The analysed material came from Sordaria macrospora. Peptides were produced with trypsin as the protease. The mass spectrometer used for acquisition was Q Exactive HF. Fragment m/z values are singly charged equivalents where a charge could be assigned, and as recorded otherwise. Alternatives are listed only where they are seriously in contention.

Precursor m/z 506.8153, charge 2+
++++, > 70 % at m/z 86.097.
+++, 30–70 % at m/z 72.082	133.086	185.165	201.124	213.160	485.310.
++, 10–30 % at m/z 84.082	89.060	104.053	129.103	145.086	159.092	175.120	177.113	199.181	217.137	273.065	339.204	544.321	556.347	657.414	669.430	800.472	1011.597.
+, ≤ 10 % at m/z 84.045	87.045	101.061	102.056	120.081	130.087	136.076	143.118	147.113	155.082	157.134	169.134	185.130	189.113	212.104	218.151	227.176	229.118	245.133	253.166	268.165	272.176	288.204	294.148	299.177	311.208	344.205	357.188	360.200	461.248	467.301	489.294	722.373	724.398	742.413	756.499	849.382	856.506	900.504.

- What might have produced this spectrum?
  VLMLAPGLAK (confidence 0.99)

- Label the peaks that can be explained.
  imm(L/I) 86.097, a2 185.165, y5 485.310, b2 213.160, imm(V) 72.082, y2-17 201.124, y8 800.472, y6 556.347, y7 669.430, LM-28 internal 217.137, LAPG internal 339.204, y1-18 129.103, imm(K-17) 84.082, imm(M) 104.053, LM internal 245.133, y1 147.113, PGL internal 268.165, LA-28 internal 157.134, y1-17 130.087, y2 218.151, b3 344.205, PG internal 155.082, LA internal 185.130

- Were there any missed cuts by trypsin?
  The peptide contains none.

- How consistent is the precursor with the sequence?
  Calculated m/z: 506.8148; error: +1.0 ppm.